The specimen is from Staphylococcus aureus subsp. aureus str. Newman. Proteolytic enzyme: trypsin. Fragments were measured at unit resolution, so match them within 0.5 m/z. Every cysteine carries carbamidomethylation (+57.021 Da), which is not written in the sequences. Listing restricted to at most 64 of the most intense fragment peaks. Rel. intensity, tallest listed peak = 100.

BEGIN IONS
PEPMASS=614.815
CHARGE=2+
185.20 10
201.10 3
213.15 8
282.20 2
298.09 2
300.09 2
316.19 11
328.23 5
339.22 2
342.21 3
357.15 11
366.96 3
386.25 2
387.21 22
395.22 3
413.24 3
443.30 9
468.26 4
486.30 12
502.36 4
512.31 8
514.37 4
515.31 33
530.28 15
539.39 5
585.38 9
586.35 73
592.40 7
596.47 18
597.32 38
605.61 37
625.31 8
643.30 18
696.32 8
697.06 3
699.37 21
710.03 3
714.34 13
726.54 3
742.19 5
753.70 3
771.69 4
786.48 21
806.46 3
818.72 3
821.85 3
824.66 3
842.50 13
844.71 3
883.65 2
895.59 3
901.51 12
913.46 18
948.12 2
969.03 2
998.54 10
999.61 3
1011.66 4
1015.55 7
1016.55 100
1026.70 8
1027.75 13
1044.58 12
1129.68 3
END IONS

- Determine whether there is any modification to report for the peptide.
  Yes. Mods: a heavy SILAC label on R11.

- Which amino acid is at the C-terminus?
  That is arginine (R).

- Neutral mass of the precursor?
  1227.615 Da, where the mass equals 2 times (m/z − 1.00728).

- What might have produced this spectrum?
  VIDDSIAQAMR[Label:13C(6)15N(4)]
Posterior probability: 99%
Competing matches: none

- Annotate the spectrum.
  185.20 [y1 or a2], 213.15 [b2], 316.19 [y2], 328.23 [b3], 387.21 [y3], 443.30 [b4], 502.36 [a5], 512.31 [b5-H2O], 515.31 [y4], 530.28 [b5], 586.35 [y5], 605.61 [parent-H2O^2+], 625.31 [b6-H2O], 643.30 [b6], 696.32 [b7-H2O], 699.37 [y6], 714.34 [b7], 786.48 [y7], 842.50 [b8], 895.59 [b9-H2O], 901.51 [y8], 913.46 [b9], 998.54 [y9-H2O], 999.61 [y9-H2O iso1], 1016.55 [y9], 1044.58 [b10], 1129.68 [y10]

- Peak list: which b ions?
  b2, b3, b4, b5, b6, b7, b8, b9 and b10.

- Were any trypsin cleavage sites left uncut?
  No site was missed.

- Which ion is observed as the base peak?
  At m/z 1016.55 the ion is y9, which denotes the last 9 residues (DDSIAQAMR), charge 1+.